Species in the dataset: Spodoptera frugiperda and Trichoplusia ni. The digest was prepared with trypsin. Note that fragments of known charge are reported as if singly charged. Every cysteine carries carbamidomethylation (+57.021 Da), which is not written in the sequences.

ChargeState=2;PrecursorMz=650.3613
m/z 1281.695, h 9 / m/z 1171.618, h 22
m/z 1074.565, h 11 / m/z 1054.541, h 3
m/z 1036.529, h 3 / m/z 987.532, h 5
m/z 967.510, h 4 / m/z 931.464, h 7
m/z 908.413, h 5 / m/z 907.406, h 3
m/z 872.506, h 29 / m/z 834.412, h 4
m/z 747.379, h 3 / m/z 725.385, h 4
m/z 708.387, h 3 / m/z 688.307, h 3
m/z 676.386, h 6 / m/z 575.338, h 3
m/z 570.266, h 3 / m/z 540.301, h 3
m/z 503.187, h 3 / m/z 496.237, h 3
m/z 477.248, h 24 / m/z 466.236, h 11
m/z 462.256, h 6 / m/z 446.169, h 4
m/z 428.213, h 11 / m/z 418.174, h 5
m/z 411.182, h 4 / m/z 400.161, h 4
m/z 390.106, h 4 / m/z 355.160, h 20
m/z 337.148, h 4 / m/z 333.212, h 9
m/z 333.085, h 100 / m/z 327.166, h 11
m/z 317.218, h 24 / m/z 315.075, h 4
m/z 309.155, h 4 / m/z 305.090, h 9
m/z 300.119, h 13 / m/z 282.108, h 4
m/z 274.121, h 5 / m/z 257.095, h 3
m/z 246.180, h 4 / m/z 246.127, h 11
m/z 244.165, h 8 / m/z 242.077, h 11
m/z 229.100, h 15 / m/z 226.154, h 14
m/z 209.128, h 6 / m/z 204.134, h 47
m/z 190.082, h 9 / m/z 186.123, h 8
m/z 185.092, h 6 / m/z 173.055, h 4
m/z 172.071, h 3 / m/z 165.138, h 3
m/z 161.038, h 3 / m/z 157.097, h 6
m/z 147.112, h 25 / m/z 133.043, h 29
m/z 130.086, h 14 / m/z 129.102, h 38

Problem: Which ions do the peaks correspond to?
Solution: 147.11 is y1 +K, 246.18 is y2 +V, 333.21 is y3 +S, 462.26 is y4 +E, 575.34 is y5 +I, 676.39 is y6 +T, 872.51 is y8 +PV, 987.53 is y9 +D, 1074.57 is y10 +S, 1171.62 is y11 +P, 226.15 is b2 +KP, 428.21 is b4 +SD, 725.39 is b7 +PVT, 967.51 is b9 +IE, 1054.54 is b10 +S, 129.10 is y1-H2O, 130.09 is y1-NH3, 209.13 is b2-NH3, 411.18 is b4-NH3, 1036.53 is b10-H2O, 282.11 is PSD-H2O internal, 300.12 is PSD internal, 496.24 is PSDPV internal, 540.30 is PVTIE internal

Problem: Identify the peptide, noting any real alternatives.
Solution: KPSDPVTIESVK
Certainty: near certain

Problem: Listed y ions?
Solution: y1, y2, y3, y4, y5, y6, y8, y9, y10 and y11.

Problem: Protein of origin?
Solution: Peroxisomal multifunctional enzyme type 2 (LOC118265656, A0A9R0CZG3, Spodoptera frugiperda), residues 258 to 269 (not unique: other genes encoding it, 1).